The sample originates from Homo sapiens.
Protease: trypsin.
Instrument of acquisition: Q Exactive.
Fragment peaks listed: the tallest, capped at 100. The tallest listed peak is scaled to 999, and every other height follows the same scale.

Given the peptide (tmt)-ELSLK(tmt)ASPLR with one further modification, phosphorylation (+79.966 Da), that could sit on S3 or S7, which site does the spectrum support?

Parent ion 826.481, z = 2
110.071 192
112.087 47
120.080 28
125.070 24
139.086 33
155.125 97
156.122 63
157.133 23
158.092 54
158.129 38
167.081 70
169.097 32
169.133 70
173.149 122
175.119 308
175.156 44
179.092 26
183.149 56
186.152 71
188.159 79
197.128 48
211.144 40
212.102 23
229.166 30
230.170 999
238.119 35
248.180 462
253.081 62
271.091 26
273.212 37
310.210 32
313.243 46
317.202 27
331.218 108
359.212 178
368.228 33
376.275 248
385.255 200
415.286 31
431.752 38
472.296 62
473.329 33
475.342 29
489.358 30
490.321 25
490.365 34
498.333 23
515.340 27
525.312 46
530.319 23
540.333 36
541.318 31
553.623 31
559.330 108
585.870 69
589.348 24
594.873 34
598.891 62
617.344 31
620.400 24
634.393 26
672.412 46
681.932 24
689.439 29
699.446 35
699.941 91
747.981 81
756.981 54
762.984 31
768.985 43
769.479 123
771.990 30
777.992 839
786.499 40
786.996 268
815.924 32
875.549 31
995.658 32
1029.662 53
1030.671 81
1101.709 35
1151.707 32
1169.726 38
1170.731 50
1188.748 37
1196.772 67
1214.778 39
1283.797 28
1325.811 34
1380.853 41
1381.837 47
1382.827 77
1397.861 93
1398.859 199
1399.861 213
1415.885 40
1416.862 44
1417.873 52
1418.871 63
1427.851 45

b3 at 559.330, b4 at 672.412 and b5 at 1029.662: consistent with S7, not with S3. Modification site S7, peptide (tmt)-ELSLK(tmt)AS(ph)PLR.

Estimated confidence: 0.99
Labelled peaks:
* 175.119 = y1
* 385.255 = y3
* 359.212 = b1
* 472.296 = b2
* 559.330 = b3
* 672.412 = b4
* 1029.662 = b5
* 515.340 = b5 2+
* 158.092 = y1-NH3
* 368.228 = y3-NH3
* 525.312 = y5-H3PO4
* 995.658 = y7-H3PO4
* 498.333 = y7-H3PO4 2+
* 541.318 = b3-H2O
* 1169.726 = b7-H3PO4
* 331.218 = a1
* 112.087 = imm(R-NH3)
* 230.170 = whole tag
* 1170.731 = b7-H3PO4 isotope